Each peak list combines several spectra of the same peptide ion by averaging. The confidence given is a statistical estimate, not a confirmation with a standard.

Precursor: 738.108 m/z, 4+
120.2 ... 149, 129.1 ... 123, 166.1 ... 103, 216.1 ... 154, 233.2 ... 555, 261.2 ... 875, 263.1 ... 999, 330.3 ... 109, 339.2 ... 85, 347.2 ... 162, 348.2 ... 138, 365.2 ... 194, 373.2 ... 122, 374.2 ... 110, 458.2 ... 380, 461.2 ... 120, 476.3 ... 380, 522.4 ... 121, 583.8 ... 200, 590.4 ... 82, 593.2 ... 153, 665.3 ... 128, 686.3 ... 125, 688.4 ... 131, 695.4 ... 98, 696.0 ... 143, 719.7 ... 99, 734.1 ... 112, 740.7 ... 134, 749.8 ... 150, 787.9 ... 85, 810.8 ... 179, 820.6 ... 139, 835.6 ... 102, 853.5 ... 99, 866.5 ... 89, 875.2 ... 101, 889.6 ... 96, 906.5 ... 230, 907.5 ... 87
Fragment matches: 261.2 is y_2; 906.5 is b_8; 593.2 is b_16^3+; 120.2 is imm F; 820.6 is b_15^2+; 688.4 is b_6; 686.3 is y_6-17; 129.1 is a_1 or y_1-18; 835.6 is b_7; 866.5 is y_7; 907.5 is b_8 iso1; 590.4 is y_5
Proposed sequence: REIAAFFAHATHETGHFC(+57.02)YISEINK
Confidence: fairly high, 90%
Formula: C133H193N37O38S
Calculated mass: 2948.4028 Da
Organism: Zea mays

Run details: Biological source: Zea mays. Fragmentation: HCD. Fragment tolerance: 0.5 m/z.